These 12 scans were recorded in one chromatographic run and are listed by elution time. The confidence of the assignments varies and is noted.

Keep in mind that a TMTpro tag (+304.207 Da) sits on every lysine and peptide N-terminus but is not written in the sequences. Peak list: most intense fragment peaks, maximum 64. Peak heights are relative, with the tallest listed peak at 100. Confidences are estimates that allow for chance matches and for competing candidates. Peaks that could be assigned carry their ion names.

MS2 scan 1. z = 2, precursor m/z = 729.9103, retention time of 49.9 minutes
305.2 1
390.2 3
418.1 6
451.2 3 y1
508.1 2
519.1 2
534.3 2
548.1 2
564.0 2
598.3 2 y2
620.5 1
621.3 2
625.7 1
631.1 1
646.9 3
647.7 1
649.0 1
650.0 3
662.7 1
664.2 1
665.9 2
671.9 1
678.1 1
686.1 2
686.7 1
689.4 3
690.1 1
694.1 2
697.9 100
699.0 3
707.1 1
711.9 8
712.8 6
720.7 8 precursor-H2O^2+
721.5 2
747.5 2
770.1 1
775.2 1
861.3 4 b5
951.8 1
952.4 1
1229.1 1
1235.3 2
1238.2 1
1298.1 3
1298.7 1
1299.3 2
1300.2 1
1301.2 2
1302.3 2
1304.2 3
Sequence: NEVVDM[+15.9949]K
Conf.: tentative

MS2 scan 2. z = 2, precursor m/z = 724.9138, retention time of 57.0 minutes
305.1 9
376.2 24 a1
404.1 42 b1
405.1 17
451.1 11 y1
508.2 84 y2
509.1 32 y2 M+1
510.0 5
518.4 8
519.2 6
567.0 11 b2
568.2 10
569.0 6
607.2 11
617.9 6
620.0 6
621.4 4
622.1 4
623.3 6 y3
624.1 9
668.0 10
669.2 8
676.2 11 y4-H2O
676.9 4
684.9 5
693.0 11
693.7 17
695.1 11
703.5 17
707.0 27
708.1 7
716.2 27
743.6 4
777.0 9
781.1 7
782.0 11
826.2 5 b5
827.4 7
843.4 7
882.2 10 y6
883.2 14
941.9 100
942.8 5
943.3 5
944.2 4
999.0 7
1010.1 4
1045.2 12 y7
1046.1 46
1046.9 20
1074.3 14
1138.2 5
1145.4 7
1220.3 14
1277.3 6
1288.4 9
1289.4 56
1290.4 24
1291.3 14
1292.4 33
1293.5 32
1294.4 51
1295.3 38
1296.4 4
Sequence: VYTSADGK
Conf.: fairly confident

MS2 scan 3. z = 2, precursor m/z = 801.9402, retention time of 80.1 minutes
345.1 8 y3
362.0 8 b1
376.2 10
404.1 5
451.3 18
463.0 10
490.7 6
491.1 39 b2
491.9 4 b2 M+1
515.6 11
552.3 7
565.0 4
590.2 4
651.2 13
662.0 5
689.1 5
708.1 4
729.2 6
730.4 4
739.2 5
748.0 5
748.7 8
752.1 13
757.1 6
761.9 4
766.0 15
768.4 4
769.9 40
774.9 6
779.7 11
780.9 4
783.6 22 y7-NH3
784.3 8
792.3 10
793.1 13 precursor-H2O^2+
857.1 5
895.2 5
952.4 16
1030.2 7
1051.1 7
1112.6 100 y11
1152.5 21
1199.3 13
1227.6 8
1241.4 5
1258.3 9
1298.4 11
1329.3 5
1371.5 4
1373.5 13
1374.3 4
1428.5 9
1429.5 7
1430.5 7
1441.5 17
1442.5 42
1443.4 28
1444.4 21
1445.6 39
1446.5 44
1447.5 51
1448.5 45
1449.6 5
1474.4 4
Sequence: GEPGTGNIVEAVR
Conf.: fairly confident

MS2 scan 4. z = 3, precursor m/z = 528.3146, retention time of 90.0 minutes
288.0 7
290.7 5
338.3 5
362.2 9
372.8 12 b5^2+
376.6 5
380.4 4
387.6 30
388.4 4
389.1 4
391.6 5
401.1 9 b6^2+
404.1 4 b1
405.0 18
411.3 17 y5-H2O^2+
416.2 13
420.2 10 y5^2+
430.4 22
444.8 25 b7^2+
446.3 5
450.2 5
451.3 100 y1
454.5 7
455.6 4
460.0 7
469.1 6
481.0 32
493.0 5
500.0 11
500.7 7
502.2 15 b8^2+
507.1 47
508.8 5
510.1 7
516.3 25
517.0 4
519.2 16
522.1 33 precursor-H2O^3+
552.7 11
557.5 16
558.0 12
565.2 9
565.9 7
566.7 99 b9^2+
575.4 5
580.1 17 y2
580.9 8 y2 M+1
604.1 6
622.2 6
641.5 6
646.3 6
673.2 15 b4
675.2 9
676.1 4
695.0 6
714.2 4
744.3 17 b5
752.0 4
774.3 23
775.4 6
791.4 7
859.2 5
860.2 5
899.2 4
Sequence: VVGIAGSDEK
Conf.: confident

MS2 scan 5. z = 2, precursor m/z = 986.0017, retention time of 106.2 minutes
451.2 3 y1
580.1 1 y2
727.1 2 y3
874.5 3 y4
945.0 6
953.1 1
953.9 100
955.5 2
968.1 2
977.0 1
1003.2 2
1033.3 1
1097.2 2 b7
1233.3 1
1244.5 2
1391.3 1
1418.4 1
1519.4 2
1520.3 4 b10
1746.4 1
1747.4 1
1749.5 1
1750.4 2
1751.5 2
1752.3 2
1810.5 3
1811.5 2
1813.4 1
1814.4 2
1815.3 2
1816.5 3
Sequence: M[+15.9949]TGQTEEFFEK
Conf.: fairly confident

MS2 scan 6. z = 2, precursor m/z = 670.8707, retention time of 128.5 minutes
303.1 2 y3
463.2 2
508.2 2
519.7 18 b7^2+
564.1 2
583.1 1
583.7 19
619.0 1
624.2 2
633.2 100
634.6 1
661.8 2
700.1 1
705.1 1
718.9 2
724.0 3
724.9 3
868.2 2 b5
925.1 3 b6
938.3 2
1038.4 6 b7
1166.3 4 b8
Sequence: IATDYGLQVG
Conf.: fairly confident

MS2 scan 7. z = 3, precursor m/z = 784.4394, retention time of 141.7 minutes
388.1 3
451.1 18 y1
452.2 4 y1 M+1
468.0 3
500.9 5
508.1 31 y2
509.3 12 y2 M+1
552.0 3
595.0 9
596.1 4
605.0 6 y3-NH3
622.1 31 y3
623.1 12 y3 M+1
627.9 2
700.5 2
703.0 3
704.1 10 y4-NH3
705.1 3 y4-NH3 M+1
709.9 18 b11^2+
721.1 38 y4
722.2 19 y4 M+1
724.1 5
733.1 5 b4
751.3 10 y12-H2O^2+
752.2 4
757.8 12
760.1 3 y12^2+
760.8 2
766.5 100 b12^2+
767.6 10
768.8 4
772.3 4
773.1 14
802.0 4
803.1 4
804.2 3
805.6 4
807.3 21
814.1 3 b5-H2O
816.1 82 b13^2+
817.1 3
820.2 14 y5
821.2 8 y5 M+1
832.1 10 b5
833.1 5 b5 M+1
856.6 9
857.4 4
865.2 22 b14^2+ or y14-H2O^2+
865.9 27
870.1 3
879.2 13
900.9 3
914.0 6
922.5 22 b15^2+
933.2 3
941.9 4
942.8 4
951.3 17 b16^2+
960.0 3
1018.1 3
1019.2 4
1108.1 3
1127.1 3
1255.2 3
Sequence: LDAEVSVDGNNLVVNGK
Conf.: confident

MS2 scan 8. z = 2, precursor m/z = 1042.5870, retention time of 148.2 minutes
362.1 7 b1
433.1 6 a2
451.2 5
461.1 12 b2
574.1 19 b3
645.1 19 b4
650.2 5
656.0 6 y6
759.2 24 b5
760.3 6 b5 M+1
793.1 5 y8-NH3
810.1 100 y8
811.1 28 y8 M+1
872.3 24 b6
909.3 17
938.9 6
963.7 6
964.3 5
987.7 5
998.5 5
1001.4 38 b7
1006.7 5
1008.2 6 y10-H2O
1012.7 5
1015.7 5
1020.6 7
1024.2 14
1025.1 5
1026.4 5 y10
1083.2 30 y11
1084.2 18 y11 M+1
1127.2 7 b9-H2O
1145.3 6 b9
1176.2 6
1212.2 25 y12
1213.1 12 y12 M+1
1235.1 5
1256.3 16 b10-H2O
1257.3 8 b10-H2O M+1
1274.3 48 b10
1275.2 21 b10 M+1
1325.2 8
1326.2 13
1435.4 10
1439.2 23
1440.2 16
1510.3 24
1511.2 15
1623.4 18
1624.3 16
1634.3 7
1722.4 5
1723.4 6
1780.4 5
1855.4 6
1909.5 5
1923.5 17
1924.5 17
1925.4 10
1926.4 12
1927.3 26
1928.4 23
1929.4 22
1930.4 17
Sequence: GVLANIEGSEPGPTVALR
Conf.: confident

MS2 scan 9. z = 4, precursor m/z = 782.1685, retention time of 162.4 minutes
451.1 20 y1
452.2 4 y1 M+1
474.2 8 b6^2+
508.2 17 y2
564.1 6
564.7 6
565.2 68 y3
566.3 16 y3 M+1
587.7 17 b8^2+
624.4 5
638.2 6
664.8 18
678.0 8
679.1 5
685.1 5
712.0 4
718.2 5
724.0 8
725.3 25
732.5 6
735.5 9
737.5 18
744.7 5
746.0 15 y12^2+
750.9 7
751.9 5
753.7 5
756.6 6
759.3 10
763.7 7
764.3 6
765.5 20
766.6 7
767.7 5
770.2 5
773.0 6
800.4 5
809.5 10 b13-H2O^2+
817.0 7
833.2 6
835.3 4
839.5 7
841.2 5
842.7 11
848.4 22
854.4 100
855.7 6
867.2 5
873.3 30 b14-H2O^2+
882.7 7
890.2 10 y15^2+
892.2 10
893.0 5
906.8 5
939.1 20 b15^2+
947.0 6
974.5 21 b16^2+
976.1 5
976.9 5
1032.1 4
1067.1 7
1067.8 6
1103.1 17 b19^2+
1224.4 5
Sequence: SADQQLQVTATTSQIADAAENIGGK
Conf.: fairly confident

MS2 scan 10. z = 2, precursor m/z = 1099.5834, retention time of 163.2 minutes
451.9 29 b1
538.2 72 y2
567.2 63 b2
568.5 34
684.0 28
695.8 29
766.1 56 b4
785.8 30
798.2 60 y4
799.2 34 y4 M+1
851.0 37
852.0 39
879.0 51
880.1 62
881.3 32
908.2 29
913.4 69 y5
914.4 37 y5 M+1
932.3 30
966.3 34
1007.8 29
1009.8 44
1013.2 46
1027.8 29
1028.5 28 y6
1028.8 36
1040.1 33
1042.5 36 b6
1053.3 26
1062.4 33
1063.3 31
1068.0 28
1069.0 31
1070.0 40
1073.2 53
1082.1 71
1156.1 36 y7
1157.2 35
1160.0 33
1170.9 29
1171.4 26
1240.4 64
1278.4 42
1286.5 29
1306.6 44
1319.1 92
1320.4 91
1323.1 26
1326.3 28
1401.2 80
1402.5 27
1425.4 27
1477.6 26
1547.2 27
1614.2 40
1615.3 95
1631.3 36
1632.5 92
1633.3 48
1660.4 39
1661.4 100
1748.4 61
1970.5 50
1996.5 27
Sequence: FDQALYQDDFISK
Conf.: confident

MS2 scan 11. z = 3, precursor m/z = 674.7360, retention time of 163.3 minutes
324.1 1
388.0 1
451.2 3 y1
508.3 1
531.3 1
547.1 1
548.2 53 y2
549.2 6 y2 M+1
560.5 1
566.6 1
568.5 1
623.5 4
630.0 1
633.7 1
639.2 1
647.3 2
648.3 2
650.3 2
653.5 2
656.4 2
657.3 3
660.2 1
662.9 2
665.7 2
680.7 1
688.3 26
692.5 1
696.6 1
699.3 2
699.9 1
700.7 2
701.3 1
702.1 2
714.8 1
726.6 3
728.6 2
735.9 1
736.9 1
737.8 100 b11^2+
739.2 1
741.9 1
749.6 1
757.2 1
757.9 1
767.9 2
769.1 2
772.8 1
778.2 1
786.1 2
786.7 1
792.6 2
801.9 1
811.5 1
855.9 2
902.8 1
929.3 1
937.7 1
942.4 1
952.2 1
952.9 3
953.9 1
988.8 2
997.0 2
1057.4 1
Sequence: LIVGTTDELEVPK
Conf.: fairly confident

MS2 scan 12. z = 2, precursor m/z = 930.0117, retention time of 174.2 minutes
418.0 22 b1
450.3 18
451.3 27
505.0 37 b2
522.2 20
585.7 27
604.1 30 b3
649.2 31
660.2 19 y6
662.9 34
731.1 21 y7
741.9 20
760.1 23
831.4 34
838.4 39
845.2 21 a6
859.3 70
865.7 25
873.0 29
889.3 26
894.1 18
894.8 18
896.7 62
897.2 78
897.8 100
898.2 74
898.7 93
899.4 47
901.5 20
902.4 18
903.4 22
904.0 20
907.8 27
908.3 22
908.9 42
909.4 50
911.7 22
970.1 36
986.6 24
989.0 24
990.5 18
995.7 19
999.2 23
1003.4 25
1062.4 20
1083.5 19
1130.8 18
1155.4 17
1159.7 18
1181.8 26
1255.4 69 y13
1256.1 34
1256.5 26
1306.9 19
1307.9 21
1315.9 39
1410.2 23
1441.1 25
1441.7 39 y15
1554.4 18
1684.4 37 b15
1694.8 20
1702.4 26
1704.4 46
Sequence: LSVPGDIAAAVAEADR
Conf.: fairly confident

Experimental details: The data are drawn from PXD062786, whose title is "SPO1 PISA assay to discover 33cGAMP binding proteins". Species: Bacillus phage SPO1. The sample: material: phage-infected cell lysate; extract: soluble protein after heat treatment (PISA); multiplexed conditions: buffer control, 3′3′-cGAMP 200 µM, 3′3′-cGG 200 µM; heat gradient 48–58 °C. The sample was digested using trypsin. Fragmentation by CID; spectra measured on Orbitrap Eclipse. Fragment tolerance: 0.5 m/z.